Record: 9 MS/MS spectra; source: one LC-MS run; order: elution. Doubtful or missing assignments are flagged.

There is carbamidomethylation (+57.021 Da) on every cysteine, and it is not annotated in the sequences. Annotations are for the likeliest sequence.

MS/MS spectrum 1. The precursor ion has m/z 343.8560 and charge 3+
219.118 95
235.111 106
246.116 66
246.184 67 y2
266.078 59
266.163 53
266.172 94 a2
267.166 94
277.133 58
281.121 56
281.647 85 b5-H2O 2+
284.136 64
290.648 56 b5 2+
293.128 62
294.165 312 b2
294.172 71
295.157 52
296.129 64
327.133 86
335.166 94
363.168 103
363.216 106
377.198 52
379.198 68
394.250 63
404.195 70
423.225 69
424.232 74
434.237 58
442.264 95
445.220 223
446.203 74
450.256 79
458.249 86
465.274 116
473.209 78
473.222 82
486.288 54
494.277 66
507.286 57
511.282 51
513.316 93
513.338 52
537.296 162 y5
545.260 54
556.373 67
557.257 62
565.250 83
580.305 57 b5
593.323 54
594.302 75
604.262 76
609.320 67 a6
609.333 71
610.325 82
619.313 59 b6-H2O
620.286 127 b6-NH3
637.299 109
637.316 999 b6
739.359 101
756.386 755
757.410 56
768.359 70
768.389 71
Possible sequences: {"RHQASGFVK": "95%"}
PTMs: none; Mass error: -5.2 ppm

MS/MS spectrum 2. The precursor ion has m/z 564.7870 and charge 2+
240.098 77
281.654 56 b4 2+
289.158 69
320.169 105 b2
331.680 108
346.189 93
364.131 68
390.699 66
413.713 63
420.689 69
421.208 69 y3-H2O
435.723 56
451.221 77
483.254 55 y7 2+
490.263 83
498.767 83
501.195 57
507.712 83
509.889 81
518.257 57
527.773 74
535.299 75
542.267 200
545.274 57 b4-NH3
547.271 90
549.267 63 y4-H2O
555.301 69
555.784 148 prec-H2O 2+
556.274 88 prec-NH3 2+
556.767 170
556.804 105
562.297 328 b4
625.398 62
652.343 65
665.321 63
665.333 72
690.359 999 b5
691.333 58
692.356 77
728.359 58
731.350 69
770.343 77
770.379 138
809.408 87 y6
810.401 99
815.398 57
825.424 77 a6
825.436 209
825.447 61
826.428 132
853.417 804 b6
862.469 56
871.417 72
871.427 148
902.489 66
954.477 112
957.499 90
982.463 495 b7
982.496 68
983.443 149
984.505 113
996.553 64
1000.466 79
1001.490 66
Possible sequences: {"YRLEQYEK": "99%"}
PTMs: none; Mass error: -1.5 ppm

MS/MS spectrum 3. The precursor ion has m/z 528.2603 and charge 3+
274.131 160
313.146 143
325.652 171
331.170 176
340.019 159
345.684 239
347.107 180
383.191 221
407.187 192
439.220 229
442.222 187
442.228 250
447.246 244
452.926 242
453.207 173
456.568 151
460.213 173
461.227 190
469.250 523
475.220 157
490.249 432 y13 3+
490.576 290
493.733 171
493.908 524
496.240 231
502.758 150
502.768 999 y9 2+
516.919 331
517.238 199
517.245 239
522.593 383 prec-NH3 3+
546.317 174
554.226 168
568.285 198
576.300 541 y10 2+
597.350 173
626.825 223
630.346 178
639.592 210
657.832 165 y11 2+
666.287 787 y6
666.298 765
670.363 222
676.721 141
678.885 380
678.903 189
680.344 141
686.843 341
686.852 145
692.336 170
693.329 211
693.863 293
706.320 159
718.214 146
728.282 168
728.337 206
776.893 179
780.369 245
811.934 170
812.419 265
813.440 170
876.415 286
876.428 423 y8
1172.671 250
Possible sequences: {"NPGYFKPIGDAM[Oxidation]TR": "90%"}
PTMs: oxidation on M12; Mass error: -1.2 ppm

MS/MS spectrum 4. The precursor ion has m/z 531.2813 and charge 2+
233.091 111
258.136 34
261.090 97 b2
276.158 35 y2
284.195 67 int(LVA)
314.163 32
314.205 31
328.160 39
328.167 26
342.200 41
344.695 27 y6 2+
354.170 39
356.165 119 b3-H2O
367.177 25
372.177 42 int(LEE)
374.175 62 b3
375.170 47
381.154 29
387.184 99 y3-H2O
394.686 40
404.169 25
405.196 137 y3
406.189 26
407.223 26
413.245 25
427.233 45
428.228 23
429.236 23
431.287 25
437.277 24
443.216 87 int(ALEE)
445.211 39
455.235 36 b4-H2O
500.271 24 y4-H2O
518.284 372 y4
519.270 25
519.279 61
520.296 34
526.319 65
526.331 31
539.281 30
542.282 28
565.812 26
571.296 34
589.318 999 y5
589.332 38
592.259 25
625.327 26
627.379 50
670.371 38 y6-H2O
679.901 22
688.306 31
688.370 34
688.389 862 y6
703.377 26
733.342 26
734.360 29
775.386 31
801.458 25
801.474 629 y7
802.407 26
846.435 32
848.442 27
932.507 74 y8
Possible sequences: {"EMLVALEEK": "99%"}
PTMs: none; Mass error: +0.6 ppm

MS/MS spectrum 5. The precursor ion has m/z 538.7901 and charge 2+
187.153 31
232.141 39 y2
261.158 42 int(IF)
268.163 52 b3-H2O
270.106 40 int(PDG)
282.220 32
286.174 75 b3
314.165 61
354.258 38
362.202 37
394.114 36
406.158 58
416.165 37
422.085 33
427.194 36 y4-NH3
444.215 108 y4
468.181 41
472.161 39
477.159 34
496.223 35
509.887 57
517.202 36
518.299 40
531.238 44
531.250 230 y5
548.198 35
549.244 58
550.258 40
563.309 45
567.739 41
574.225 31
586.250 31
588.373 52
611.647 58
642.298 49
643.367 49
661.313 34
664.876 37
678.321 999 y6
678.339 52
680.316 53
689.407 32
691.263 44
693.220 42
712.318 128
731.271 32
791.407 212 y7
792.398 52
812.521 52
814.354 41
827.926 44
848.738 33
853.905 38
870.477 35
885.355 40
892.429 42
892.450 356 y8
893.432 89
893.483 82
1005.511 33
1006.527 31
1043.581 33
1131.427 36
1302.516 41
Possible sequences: {"AITIFSPDGR": "99%"}
PTMs: none; Mass error: -0.5 ppm

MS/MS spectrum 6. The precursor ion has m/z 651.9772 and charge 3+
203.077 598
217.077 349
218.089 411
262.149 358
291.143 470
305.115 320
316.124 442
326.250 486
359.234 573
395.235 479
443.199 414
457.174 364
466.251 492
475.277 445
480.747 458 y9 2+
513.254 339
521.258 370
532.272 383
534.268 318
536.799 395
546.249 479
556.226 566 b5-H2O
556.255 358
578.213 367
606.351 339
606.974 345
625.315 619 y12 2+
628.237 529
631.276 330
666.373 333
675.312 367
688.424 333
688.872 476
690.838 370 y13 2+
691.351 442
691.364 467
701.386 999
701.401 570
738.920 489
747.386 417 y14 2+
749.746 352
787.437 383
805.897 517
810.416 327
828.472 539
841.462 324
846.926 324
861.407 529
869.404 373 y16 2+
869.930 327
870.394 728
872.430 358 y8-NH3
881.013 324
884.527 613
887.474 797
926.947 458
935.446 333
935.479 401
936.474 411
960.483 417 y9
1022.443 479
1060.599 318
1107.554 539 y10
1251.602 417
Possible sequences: {"SEEDLMAAFAGESQANRK": "90%"}
PTMs: none; Mass error: +10.2 ppm

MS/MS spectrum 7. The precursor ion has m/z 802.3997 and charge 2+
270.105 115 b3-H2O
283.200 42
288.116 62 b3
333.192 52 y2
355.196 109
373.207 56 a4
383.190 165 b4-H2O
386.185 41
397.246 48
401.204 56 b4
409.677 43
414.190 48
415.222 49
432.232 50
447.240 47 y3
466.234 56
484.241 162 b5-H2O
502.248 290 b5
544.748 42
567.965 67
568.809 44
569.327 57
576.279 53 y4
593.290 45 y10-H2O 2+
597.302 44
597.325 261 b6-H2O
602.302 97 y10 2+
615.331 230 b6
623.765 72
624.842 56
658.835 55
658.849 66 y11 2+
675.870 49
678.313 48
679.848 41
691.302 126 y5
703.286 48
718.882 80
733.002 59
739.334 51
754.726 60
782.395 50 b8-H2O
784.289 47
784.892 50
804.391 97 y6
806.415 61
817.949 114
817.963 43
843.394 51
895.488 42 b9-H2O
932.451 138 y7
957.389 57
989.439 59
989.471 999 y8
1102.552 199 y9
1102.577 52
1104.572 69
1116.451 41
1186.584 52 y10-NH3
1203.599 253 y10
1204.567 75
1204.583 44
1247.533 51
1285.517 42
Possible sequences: {"AESITIGQLDENWK": "99%"}
PTMs: none; Mass error: -2.6 ppm

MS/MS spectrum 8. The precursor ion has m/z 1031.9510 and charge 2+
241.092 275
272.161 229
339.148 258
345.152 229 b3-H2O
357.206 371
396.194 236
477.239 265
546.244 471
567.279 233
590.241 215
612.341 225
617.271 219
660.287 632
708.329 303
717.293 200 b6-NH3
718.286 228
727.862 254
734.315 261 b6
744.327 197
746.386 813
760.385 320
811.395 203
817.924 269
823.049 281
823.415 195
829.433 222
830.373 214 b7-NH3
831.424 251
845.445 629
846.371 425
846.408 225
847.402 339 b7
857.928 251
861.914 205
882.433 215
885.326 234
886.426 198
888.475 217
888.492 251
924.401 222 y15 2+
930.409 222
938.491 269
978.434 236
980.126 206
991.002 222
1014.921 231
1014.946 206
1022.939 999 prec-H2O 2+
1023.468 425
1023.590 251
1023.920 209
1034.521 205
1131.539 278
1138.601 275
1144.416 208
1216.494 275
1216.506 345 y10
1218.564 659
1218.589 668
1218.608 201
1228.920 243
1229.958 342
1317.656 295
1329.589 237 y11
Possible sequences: {"QSFENQLSDEMYDEISK": "60%"}

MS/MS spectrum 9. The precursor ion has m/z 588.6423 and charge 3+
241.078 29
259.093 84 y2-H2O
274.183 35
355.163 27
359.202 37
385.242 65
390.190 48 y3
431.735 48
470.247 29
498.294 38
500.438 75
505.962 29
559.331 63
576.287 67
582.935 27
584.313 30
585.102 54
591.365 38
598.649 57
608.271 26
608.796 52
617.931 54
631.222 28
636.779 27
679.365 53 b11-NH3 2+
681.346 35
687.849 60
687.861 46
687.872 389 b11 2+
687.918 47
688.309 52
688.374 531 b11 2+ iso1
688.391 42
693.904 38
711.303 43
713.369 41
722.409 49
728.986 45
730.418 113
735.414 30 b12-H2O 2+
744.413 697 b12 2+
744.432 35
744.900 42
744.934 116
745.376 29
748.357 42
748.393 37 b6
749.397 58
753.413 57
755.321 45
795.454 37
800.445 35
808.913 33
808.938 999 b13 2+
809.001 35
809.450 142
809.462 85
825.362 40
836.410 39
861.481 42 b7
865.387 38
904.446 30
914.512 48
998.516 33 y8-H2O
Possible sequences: {"FRTLTELVREELEE": "90%"}
PTMs: none; Mass error: -2.9 ppm

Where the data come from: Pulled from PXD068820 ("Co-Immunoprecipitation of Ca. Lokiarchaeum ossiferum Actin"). The material is from Candidatus Lokiarchaeum ossiferum. Mild formaldehyde crosslinking, detergent lysis, anti-Lokiactin or IgG magnetic-bead IP; on-bead LysC/trypsin digestion, C18 StageTips; nanoLC (Aurora C18, 60 min gradient) on timsTOF HT in DDA-PASEF mode; FragPipe label-free quantification. Digestion of the proteins employed trypsin. The mass spectrometer was timsTOF HT.